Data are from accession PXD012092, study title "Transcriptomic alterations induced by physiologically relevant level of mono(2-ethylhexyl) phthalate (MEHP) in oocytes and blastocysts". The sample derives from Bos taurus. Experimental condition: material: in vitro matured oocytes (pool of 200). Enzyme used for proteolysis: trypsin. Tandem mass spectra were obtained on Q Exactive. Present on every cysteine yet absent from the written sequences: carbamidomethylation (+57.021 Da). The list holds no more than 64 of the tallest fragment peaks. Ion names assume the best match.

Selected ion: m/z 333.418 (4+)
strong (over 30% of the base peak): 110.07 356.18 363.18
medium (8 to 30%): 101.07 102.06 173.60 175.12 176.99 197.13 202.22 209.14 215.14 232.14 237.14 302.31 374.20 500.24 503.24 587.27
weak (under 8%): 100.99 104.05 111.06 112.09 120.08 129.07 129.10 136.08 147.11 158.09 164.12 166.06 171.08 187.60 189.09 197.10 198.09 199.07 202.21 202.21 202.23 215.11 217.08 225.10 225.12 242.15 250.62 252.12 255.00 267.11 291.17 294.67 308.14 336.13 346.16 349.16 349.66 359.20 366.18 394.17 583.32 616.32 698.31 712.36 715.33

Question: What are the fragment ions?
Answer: 101.07 is immonium Q, 102.06 is immonium E, 104.05 is immonium M, 110.07 is immonium H, 112.09 is immonium R-NH3, 158.09 is y1-NH3+, 175.12 is y1+, 187.60 is b3++, 197.10 is internal-SH-CO, 209.14 is a2+, 215.11 is y2-NH3+, 225.10 is internal-SH, 232.14 is y2+, 237.14 is b2+, 242.15 is internal-IQ, 250.62 is y4++, 252.12 is b4++, 267.11 is internal-HE, 346.16 is y3-NH3+, 349.16 is y6-H2O++, 349.66 is y6-NH3++, 356.18 is b3-H2O+, 363.18 is y3+, 366.18 is internal-VHE, 374.20 is b3+, 500.24 is y4+, 503.24 is b4+, 587.27 is y5+, 616.32 is b5+, 698.31 is y6-NH3+, 715.33 is y6+

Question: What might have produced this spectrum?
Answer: {"HVHEIQSHMGR": "99%"}

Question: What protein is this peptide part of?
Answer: Golgi SNAP receptor complex member 2 (GOSR2, F1N652), residues 54 to 64.

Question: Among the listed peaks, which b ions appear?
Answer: b2, b3, b4 and b5.

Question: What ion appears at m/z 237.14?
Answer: m/z 237.14: b2+, the first 2 residues (HV), charge 1+.